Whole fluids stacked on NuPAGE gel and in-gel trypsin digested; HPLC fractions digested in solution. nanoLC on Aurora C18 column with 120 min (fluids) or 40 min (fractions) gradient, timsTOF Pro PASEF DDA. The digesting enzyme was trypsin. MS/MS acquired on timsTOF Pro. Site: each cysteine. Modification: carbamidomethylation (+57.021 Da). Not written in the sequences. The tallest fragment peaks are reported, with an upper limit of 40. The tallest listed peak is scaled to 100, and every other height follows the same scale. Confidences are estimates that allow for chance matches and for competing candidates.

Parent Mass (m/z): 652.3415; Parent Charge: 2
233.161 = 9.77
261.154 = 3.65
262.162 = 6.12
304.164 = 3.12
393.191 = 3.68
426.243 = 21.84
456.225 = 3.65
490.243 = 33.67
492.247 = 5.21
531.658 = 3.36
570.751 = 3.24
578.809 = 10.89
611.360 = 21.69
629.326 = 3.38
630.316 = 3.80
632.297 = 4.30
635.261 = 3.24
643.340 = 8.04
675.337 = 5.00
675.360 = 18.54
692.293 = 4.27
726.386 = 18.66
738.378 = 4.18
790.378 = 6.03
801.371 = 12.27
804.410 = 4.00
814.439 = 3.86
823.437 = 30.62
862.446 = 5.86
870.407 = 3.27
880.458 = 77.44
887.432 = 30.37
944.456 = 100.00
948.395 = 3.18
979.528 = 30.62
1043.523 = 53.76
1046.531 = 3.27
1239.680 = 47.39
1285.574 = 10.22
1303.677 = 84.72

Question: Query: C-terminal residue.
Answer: Arginine, written R.

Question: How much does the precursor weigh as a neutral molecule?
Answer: 1302.668 Da, obtained as 2 × (m/z − 1.00728).

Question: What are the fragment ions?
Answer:
ion	m/z
y3 +AM[Oxidation]R	393.191
y4 +P	490.243
y6 +GK	675.360
y7 +D	790.378
y8 +P	887.432
y9 +G	944.456
y10 +V	1043.523
y11 2+ +L	578.809
b2 +FL	261.154
b6	629.326
b8 +GK	814.439
y4-CH4SO	426.243
y6-CH4SO	611.360
y7-CH4SO	726.386
y8-CH4SO	823.437
y8-NH3	870.407
y9-CH4SO	880.458
y10-CH4SO	979.528
a2	233.161
precursor-H2O 2+	643.340
precursor	1303.677

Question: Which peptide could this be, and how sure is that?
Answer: FLVGPDGKPAM[Oxidation]R
P(correct): 99%

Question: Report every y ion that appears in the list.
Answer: y3, y4, y6, y7, y8, y9, y10 and y11.

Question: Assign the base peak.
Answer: The peak at m/z 944.456 comes from y9, that is, the last 9 residues (GPDGKPAMR), charge 1+.

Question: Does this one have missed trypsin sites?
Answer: Zero missed sites.